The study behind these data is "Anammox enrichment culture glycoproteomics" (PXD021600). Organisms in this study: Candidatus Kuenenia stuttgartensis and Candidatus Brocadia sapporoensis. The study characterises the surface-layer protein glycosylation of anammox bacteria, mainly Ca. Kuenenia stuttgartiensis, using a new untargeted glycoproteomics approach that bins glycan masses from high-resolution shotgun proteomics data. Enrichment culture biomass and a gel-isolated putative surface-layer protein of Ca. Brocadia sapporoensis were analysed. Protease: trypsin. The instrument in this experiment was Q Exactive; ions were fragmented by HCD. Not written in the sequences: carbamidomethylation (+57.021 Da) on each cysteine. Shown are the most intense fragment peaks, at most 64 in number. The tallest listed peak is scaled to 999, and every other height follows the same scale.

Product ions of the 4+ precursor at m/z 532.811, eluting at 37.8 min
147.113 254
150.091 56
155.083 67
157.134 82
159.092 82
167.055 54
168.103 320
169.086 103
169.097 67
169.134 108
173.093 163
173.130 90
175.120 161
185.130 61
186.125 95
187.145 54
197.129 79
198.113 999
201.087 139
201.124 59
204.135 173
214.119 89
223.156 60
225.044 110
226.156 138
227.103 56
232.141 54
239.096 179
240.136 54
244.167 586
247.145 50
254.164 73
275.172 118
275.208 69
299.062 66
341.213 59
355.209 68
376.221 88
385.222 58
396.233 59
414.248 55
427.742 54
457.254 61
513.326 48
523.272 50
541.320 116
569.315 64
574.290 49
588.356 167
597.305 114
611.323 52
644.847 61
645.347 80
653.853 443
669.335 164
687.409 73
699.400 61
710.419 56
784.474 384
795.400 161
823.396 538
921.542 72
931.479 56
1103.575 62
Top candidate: RKQQPALSGLQHPVATLQR
Conf.: 0.90
Alternative assignments: -
Modified residues: none; Elemental formula: C92H158N32O26; Backbone bonds with an ion: 8 of 18; Protein: Small heat shock protein C2 (hspC, Q1Q416); Location: 12-30; Precursor neutral mass: 2127.215 Da
Peaks accounted for:
- y1, 175.120
- b6^2+, 355.209
- internal KQQ, 385.222
- b3-NH3, 396.233
- a4, 513.326
- b4, 541.320
- y5, 588.356
- y12-H2O^2+, 644.847
- y12-NH3^2+, 645.347
- y12^2+, 653.853
- y6, 687.409
- y13^2+, 710.419
- y7, 784.474
- y8, 921.542